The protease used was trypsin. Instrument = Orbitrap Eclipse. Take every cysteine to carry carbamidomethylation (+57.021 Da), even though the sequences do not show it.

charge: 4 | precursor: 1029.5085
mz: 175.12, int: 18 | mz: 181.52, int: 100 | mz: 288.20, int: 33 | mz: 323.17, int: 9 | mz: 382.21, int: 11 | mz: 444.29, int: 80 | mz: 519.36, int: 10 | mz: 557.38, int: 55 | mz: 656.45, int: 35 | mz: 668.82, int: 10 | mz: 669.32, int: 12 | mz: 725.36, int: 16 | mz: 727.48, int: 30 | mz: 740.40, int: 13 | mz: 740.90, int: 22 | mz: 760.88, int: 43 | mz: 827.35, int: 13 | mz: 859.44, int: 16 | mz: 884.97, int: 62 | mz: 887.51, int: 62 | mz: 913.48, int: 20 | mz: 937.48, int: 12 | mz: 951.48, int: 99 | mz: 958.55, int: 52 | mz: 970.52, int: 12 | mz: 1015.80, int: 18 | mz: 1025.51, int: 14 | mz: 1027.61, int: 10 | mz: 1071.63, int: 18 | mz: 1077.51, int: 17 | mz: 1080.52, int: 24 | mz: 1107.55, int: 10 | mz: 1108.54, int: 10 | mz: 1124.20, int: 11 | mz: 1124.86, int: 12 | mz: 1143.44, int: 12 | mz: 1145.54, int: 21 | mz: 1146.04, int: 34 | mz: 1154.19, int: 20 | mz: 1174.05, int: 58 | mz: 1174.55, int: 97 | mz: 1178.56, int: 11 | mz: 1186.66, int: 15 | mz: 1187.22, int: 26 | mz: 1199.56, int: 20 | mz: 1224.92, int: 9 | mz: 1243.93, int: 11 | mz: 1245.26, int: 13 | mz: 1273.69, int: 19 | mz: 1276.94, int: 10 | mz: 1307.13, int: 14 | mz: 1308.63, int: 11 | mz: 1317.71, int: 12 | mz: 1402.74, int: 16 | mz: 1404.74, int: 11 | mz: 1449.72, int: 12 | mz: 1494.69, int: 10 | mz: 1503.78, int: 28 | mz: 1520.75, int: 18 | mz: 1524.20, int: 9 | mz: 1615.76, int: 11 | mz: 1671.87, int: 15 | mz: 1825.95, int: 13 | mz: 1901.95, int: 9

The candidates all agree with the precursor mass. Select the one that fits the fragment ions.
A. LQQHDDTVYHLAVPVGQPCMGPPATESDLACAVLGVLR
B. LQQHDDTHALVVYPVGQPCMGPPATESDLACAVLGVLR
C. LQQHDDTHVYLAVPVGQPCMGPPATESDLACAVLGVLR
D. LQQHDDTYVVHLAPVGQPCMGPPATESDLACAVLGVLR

D. Matches (b and y ions) = 24 for A, 24 for B, 24 for C and 28 for D.

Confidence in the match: 0.99
Ion assignments: [(175.12, "y1"), (288.20, "y2"), (323.17, "int. GPPA"), (382.21, "int. PVGQ"), (444.29, "y4"), (557.38, "y5"), (656.45, "y6"), (668.82, "b11²⁺"), (669.32, "b11²⁺+i"), (725.36, "b12²⁺"), (727.48, "y7"), (760.88, "b13²⁺"), (884.97, "y17²⁺"), (887.51, "y8"), (913.48, "y18²⁺"), (951.48, "b17²⁺"), (958.55, "y9"), (1071.63, "y10"), (1107.55, "y21²⁺"), (1145.54, "b20²⁺"), (1146.04, "b20²⁺+i"), (1174.05, "b21²⁺"), (1174.55, "b21²⁺+i"), (1186.66, "y11"), (1199.56, "b10"), (1273.69, "y12"), (1402.74, "y13"), (1449.72, "b12"), (1503.78, "y14"), (1520.75, "b13"), (1671.87, "y16"), (1825.95, "y18"), (1901.95, "b17")]